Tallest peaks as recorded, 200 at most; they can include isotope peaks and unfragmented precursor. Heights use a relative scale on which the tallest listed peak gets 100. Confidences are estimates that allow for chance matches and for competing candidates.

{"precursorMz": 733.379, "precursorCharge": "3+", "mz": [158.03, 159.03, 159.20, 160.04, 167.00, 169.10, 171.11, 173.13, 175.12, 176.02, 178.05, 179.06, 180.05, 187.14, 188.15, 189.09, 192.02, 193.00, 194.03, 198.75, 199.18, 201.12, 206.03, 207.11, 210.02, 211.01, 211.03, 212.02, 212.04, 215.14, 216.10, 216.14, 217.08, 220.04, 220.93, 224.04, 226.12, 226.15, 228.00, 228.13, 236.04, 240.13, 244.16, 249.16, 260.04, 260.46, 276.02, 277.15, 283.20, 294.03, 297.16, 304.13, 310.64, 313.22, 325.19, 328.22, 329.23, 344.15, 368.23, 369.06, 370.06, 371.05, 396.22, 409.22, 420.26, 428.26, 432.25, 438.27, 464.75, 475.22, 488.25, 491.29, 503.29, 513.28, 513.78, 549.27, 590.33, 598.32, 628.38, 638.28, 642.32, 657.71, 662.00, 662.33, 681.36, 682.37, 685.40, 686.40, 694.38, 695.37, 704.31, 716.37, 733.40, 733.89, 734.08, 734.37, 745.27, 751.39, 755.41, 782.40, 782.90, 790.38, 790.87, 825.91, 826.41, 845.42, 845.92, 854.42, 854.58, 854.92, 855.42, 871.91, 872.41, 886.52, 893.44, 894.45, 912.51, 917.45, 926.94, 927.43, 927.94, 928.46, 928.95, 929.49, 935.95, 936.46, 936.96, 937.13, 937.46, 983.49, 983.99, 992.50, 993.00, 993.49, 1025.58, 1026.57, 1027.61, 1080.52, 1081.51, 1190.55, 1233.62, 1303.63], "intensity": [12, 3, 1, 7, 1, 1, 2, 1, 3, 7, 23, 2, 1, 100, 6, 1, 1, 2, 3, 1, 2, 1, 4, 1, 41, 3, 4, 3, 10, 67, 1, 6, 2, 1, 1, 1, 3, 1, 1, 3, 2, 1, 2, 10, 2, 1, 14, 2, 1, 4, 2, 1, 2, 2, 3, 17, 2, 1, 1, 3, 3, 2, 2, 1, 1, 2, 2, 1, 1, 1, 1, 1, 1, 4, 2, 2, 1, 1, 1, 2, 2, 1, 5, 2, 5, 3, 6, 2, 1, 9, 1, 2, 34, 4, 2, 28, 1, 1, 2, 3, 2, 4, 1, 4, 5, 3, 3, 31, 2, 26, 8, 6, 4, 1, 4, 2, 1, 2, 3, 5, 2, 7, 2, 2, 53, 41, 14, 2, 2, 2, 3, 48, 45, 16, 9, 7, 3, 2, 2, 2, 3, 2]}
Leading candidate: unidentified
Measured neutral mass: 2197.115 Da

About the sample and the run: The origin of the sample is Arabidopsis thaliana. The protease used was trypsin.